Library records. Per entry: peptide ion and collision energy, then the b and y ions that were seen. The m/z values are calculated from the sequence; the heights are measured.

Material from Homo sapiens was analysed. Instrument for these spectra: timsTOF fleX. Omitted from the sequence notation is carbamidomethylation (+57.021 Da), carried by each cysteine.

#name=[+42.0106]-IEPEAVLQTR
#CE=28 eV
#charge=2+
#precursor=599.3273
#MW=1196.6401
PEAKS
404.225(654) "y_3+"
517.309(457) "y_4+"
582.277(1000) "b_5+"
616.378(729) "y_5+"
681.345(506) "b_6+"
687.415(926) "y_6+"
794.429(457) "b_7+"
816.457(593) "y_7+"
//

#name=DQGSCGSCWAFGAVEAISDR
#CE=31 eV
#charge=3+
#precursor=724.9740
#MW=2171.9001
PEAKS
290.146(302) "y_2+"
301.114(469) "b_3+"
377.178(799) "y_3+"
388.146(346) "b_4+"
395.209(894) "y_7++"
430.727(564) "y_8++"
459.238(586) "y_9++"
490.262(369) "y_4+"
532.772(441) "y_10++"
548.177(346) "b_5+"
561.299(983) "y_5+"
661.330(56) "y_12++"
690.342(1000) "y_6+"
692.230(190) "b_7+"
741.346(235) "y_13++"
789.410(805) "y_7+"
813.372(458) "y_15++"
852.261(251) "b_8+"
860.447(357) "y_8+"
893.388(324) "y_16++"
917.469(966) "y_9+"
965.415(581) "y_18++"
1038.340(117) "b_9+"
1064.537(486) "y_10+"
1109.378(402) "b_10+"
1135.574(140) "y_11+"
1256.446(50) "b_11+"
1313.467(112) "b_12+"
1384.505(246) "b_13+"
1483.573(168) "b_14+"
//

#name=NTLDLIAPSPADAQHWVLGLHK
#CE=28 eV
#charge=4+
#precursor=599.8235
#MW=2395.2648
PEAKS
444.209(168) "b_4+"
454.277(720) "y_4+"
557.293(215) "b_5+"
652.349(1000) "y_11++"
670.377(636) "b_6+"
736.394(654) "y_13++"
741.414(393) "b_7+"
779.910(598) "y_14++"
828.436(542) "y_15++"
852.509(206) "y_7+"
863.955(561) "y_16++"
//